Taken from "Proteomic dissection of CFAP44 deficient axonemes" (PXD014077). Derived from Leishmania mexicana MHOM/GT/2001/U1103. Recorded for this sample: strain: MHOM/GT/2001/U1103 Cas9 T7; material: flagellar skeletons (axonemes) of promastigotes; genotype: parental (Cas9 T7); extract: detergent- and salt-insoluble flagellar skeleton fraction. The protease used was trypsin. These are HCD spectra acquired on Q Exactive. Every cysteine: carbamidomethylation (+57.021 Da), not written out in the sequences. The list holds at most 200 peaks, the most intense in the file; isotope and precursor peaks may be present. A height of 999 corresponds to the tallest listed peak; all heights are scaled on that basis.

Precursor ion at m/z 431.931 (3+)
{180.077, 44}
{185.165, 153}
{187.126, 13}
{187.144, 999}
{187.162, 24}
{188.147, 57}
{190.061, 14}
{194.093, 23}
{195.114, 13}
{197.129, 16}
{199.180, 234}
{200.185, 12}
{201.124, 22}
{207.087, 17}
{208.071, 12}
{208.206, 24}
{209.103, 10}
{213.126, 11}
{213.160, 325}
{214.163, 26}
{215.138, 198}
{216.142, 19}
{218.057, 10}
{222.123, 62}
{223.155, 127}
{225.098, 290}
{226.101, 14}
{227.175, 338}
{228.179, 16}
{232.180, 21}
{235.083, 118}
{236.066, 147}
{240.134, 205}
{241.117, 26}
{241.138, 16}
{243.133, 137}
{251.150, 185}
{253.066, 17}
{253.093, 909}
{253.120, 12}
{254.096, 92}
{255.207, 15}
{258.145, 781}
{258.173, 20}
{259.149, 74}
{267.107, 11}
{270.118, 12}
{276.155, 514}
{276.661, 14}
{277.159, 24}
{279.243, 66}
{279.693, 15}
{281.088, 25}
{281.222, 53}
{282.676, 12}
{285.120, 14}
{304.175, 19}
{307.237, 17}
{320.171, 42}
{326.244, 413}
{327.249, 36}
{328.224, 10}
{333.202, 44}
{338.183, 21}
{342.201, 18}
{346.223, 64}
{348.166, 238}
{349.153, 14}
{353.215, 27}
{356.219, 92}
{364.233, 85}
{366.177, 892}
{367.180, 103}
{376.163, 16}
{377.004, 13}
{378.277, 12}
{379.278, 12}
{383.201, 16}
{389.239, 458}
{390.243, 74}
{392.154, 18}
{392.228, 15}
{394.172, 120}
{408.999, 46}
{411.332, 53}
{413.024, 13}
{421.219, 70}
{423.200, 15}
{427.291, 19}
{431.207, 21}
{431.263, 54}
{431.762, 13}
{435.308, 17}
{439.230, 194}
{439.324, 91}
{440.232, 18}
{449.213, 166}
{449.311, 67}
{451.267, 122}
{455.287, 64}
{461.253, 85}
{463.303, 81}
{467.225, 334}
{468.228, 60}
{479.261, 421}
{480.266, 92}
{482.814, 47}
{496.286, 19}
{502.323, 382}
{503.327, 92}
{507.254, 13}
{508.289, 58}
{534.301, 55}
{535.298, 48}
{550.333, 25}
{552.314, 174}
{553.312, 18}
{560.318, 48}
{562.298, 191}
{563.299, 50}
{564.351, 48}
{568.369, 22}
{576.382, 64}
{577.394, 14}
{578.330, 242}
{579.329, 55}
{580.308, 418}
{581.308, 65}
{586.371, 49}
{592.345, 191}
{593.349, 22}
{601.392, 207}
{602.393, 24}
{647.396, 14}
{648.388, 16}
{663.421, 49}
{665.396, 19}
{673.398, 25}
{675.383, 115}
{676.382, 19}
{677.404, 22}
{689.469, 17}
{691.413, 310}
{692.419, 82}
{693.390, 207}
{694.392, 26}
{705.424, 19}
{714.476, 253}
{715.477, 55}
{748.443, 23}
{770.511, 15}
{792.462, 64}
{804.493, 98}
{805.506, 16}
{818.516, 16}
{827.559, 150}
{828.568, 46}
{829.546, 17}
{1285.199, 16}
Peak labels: 187.144 (a2), 188.147 (a2 iso1), 197.129 (b2-H2O), 215.138 (b2), 216.142 (b2 iso1), 258.145 (y2-H2O), 259.149 (y2-H2O iso1), 276.155 (y2), 277.159 (y2 iso1), 326.244 (int. LLV), 327.249 (int. LLV iso1), 356.219 (int. LLE), 364.233 (int. HLL), 366.177 (int. LDH), 367.180 (int. LDH iso1), 389.239 (y3), 390.243 (y3 iso1), 439.230 (a4), 439.324 (int. LLVL), 440.232 (a4 iso1), 449.213 (b4-H2O), 455.287 (int. VLLE), 463.303 (int. HLLV), 467.225 (b4), 468.228 (b4 iso1), 479.261 (int. LDHL), 480.266 (int. LDHL iso1), 482.814 (y8(2+)), 502.323 (y4), 503.327 (y4 iso1), 552.314 (a5), 553.312 (a5 iso1), 562.298 (b5-H2O), 563.299 (b5-H2O iso1), 580.308 (b5), 581.308 (b5 iso1), 601.392 (y5), 602.393 (y5 iso1), 647.396 (p(2+)), 665.396 (a6), 675.383 (b6-H2O), 676.382 (b6-H2O iso1), 693.390 (b6), 694.392 (b6 iso1), 714.476 (y6), 715.477 (y6 iso1), 792.462 (b7), 827.559 (y7), 828.568 (y7 iso1)
Assignment: TLDHLLVLLEK (99%)
Modified residues: none
Calculated mass: 1292.7704 Da
Intensity explained: 56%
Cleavages seen: 8 of 10
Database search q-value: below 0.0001
Organism: Leishmania mexicana
Order taken from the database: T1-L2, E10-K11